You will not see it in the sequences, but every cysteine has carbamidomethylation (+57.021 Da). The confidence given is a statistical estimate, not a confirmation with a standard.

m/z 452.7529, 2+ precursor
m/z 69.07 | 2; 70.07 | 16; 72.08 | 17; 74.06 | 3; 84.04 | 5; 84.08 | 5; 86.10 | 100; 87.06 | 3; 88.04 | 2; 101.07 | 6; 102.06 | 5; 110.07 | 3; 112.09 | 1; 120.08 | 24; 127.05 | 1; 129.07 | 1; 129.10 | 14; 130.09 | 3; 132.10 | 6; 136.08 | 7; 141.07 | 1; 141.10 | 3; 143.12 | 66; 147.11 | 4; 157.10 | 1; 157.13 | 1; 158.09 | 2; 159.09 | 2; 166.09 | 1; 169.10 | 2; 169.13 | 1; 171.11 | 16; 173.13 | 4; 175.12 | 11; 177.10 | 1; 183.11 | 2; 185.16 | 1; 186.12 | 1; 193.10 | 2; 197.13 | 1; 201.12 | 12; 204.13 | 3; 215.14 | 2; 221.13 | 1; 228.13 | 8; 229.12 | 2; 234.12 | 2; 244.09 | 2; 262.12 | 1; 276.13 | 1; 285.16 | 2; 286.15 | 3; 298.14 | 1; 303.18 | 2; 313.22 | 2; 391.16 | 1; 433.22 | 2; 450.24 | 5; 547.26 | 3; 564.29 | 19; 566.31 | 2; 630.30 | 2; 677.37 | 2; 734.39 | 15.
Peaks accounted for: 175.12 (y1 +R) | 303.18 (y2 +Q) | 450.24 (y3 +F) | 564.29 (y4 +N) | 677.37 (y5 +I) | 734.39 (y6 +G) | 171.11 (b2 +GL) | 228.13 (b3 +G) | 158.09 (y1-NH3) | 286.15 (y2-NH3) | 433.22 (y3-NH3) | 547.26 (y4-NH3) | 143.12 (a2) | 234.12 (internal-NF-CO) | 262.12 (internal-NF) | 276.13 (internal-FQ) | 285.16 (internal-GIN) | 84.04 (immonium Q-NH3) | 86.10 (immonium L/I) | 87.06 (immonium N) | 101.07 (immonium Q) | 112.09 (immonium R-NH3) | 120.08 (immonium F)
Possible peptides:
1. GLGINFQR, probability 99%
PTMs: none | Elemental formula: C40H65N13O11 | Precursor mass error: -1.5 ppm | Bonds covered: 6 of 7 | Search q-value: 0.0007 | Source protein: Uncharacterized protein (LOC100330916, A0AC58G479) | Protein's organism: Danio rerio | Precursor neutral mass: 903.491 Da | Stretches of unproven order: G1-L2

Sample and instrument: The biological material was derived from Danio rerio. Sample details: material: whole larvae; time: 6 days post fertilization. Digestion was done with trypsin. Spectra from Q Exactive.